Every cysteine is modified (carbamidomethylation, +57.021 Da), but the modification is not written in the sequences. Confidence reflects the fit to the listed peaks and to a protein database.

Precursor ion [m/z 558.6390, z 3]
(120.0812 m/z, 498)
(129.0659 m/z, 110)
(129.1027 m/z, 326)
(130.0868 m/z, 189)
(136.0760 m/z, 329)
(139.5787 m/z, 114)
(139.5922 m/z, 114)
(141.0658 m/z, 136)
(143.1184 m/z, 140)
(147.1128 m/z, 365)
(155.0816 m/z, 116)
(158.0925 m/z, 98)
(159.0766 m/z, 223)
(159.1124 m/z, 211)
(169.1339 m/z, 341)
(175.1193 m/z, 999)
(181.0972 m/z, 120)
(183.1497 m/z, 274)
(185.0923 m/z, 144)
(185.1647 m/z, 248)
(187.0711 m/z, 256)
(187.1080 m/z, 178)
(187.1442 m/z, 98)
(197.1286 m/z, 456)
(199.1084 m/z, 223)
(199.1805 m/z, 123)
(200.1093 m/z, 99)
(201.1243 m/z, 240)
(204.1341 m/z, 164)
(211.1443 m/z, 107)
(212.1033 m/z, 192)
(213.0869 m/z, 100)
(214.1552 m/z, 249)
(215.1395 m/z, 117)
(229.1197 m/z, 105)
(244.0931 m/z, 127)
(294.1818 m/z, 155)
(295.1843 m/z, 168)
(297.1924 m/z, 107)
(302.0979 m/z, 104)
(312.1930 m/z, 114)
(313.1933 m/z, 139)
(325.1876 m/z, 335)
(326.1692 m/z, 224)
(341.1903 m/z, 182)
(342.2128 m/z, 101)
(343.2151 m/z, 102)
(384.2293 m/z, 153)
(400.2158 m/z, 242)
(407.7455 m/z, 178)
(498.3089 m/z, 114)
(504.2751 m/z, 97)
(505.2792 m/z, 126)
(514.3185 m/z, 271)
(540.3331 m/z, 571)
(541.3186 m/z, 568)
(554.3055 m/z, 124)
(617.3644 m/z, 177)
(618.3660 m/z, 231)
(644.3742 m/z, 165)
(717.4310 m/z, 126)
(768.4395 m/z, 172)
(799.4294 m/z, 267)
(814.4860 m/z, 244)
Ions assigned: 147.1128 (y1); 204.1341 (y2); 341.1903 (y3); 554.3055 (y5); 768.4395 (y7); 197.1286 (b2); 325.1876 (b3); 129.1027 (y1-H2O); 130.0868 (y1-NH3); 187.1080 (y2-NH3); 169.1339 (a2); 297.1924 (a3); 244.0931 (internal-DAG); 326.1692 (internal-PLD)
Leading candidate: (+26)-LGQPLDAGQTLNVHGK
Confidence: toss-up

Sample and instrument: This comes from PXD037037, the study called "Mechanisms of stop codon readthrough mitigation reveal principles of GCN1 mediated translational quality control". Organisms in this study: Caenorhabditis elegans and Homo sapiens. The peptides result from digestion with trypsin. Spectra from Q Exactive HF, fragmentation method HCD.